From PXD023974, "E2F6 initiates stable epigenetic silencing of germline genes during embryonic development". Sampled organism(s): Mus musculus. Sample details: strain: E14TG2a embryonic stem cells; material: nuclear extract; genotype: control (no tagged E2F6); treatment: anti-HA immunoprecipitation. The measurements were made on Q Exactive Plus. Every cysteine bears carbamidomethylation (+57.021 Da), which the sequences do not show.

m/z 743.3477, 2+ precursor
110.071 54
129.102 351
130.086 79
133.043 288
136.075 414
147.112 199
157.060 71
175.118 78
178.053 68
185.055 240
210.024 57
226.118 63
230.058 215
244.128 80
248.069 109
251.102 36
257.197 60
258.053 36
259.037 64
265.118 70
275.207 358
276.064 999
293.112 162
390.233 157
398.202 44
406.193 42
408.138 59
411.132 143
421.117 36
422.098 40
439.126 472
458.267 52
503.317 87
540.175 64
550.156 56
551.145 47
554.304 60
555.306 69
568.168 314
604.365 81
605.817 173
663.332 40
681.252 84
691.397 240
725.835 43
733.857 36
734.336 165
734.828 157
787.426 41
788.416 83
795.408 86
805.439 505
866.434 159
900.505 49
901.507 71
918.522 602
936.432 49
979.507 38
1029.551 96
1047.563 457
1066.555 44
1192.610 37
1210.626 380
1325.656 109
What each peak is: 147.11 y1 +K, 275.21 y2 +K, 390.23 y3 +D, 503.32 y4 +L, 604.37 y5 +T, 691.40 y6 +S, 805.44 y7 +N, 918.52 y8 +L, 1047.56 y9 +E, 1210.63 y10 +Y, 605.82 y10 2+, 1325.66 y11 +D, 663.33 y11 2+, 276.06 b2 +CD, 439.13 b3 +Y, 568.17 b4 +E, 681.25 b5 +L, 129.10 y1-H2O, 130.09 y1-NH3, 257.20 y2-H2O, 787.43 y7-H2O, 788.42 y7-NH3, 900.51 y8-H2O, 1029.55 y9-H2O, 1192.61 y10-H2O, 258.05 b2-H2O, 421.12 b3-H2O, 550.16 b4-H2O, 133.04 a1, 248.07 a2, 411.13 a3, 540.18 a4, 734.34 p-H2O 2+, 734.83 p-NH3 2+, 244.13 internal-DK, 265.12 internal-YE-CO, 293.11 internal-YE, 406.19 internal-YEL, 408.14 internal-DYE, 136.08 Y immonium
Rank 1: CDYELNSTLDKK, probability 99%
Modified residues: only the fixed ones; Theoretical neutral mass: 1484.6817 Da; Mass error: -0.6 ppm; Backbone bonds with an ion: 11 of 11; Taxon: Mus musculus; Precursor neutral mass: 1484.681 Da